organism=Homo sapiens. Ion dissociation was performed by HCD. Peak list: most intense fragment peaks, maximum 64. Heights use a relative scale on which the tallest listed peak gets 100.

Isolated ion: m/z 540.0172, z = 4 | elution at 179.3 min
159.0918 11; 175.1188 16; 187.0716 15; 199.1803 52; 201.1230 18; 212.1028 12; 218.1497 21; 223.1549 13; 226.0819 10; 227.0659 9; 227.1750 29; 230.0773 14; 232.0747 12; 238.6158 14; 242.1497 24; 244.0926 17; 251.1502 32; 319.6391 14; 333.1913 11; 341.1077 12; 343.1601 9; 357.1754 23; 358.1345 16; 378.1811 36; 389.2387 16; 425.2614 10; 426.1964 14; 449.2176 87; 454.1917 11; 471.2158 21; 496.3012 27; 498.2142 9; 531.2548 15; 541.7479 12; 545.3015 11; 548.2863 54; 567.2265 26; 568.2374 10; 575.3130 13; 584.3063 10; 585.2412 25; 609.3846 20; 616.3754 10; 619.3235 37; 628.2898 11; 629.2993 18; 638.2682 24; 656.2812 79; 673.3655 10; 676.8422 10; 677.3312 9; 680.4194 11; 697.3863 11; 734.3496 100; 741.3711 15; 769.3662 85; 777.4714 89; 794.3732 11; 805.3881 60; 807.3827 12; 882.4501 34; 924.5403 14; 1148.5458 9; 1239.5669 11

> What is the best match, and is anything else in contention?
HLSC[Carbamidomethyl]SALLQDNIADAVAC[Carbamidomethyl]AK (confident, 99%)

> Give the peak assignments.
internal-AD: 187.0716
y2-NH3: 201.1230
y2: 218.1497
a2: 223.1549
internal-DN: 230.0773
internal-AC[Carbamidomethyl]: 232.0747
internal-LQ: 242.1497
internal-QD: 244.0926
b2: 251.1502
b6-H2O++: 319.6391
internal-DNI: 343.1601
internal-LQD: 357.1754
internal-QDN: 358.1345
y3: 378.1811
y4: 449.2176
b4: 498.2142
y5-NH3: 531.2548
y5: 548.2863
b5: 585.2412
y6: 619.3235
a6: 628.2898
y12-H2O++: 629.2993
b6-H2O: 638.2682
b6: 656.2812
y7: 734.3496
a7: 741.3711
b7: 769.3662
y8: 805.3881
b8: 882.4501
Probable second peptide in the scan: LLVEQNFPAIAIHR (3+), giving y1 175.1188, b2 227.1750, y3 425.2614, y4 496.3012, y5 609.3846, y6 680.4194, b6 697.3863, y7 777.4714, y8 924.5403